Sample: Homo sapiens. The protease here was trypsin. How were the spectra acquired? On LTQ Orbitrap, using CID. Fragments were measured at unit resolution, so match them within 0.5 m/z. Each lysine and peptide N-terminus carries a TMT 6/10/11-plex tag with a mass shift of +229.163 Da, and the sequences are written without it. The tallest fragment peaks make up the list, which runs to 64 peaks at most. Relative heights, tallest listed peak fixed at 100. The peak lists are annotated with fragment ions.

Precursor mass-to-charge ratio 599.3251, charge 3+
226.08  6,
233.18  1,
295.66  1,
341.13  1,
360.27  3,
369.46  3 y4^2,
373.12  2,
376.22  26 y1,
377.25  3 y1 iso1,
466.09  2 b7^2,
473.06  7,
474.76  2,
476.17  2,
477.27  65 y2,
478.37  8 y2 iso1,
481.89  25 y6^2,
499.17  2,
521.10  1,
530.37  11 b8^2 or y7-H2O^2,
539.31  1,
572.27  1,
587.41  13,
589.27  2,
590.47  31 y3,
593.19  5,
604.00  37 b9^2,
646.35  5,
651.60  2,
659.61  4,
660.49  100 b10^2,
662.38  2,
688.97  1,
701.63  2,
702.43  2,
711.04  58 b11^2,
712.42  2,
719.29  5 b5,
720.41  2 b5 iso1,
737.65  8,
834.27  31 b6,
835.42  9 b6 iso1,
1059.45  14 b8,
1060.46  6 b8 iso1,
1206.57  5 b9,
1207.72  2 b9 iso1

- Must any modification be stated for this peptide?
  No modification to report.

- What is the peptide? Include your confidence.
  {"GPDGYDPQFITK": "confident"}